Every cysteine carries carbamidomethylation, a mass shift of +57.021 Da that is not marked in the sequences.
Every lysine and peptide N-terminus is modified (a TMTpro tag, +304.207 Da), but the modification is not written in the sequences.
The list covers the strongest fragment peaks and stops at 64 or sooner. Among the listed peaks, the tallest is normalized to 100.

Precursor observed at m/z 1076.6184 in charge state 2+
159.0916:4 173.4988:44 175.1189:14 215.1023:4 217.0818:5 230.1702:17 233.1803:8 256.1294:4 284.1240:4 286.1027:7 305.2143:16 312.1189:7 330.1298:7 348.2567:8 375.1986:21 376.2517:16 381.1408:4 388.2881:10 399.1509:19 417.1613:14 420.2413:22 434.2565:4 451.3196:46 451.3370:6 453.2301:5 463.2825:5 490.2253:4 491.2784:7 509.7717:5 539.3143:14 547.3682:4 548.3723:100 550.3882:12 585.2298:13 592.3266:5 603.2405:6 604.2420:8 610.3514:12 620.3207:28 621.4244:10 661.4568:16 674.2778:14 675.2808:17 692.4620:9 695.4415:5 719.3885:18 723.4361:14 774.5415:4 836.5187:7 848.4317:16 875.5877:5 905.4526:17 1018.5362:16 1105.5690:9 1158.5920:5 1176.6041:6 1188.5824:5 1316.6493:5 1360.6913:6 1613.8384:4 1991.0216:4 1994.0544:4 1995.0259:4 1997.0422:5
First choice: DAEVEGLSATTLLPK
Chance of being right: 99%
PTMs: only the fixed ones | Theoretical neutral mass: 2151.2284 Da | Mass error: -2.9 ppm | Matched intensity: 45% | From protein: Prenylated Rab acceptor protein 1 (Rabac1, O35394) | Location: 10-24 | Protein's organism: Rattus norvegicus | Measured neutral mass: 2151.222 Da
Marked peaks: cleaved tag = 305.21, b_1 = 420.24, y_1 = 451.32, a_2 = 463.28, b_2 = 491.28, y_2 = 548.37, a_3 = 592.33, b_3 = 620.32, y_3 = 661.46, b_4 = 719.39, y_4 = 774.54, b_5 = 848.43, y_5 = 875.59, b_6 = 905.45, b_7 = 1018.54, b_8 = 1105.57, b_9-H2O = 1158.59, b_9 = 1176.60, b_11-H2O = 1360.69

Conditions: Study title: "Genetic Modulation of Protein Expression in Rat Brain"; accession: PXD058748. The biological material was derived from Rattus norvegicus. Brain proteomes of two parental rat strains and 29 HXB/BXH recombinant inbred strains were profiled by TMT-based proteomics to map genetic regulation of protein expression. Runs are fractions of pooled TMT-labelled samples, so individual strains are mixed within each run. Conditions of this sample: material: whole brain. The peptides come from proteins digested with trypsin. Instrument: Orbitrap Fusion (fragmentation by HCD).